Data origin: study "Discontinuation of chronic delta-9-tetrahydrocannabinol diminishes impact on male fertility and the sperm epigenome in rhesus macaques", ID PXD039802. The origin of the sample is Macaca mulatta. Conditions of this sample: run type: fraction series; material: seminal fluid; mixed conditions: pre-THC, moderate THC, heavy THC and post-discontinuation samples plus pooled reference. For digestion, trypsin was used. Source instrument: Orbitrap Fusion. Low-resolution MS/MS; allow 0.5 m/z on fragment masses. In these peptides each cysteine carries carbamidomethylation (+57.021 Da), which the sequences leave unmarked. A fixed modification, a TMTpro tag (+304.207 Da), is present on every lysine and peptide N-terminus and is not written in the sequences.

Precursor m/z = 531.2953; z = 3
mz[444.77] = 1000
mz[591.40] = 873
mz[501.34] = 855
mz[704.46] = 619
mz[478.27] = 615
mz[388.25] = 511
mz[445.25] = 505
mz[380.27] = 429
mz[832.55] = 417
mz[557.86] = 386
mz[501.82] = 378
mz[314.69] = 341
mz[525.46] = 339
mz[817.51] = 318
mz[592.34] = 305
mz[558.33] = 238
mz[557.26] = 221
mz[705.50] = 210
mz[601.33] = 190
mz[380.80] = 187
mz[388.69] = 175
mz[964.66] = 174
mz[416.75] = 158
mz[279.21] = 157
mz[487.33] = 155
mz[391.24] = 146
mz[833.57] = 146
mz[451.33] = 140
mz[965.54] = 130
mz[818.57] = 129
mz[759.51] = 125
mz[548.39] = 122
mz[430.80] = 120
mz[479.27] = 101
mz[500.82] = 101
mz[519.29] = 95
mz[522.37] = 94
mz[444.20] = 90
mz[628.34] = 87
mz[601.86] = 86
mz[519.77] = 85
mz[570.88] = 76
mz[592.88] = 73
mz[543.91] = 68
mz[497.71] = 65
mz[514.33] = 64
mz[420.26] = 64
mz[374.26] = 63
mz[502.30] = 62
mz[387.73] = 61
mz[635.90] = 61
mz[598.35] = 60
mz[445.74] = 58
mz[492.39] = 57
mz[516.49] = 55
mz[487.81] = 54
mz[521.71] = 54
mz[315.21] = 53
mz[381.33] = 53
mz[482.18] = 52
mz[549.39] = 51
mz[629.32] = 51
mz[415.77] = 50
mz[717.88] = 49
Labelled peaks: 391.24 is y3 | 478.27 is y4 | 591.40 is y5 | 704.46 is y6 | 817.51 is y7 | 964.66 is y8 | 420.26 is b1 | 557.26 is b2 | 279.21 is b2^2 | 628.34 is b3 | 314.69 is b3^2 | 388.25 is b4^2 | 444.77 is b5^2 | 501.34 is b6^2 | 557.86 is b7^2 | 601.33 is b8^2 | 374.26 is y3-NH3 | 492.39 is b6-H2O^2 | 635.90 is b9-H2O^2 | 525.46 is precursor-H2O^3 | 479.27 is y4 iso1 | 592.34 is y5 iso1 | 705.50 is y6 iso1 | 818.57 is y7 iso1 | 965.54 is y8 iso1
Putative peptide: DHAFLLLSSER (99%)
Mods: only the fixed ones; Formula: C65[13C]7H115N17[15N]2O21; Intensity explained: 62%; Order not fixed by the main ion series: S9-R11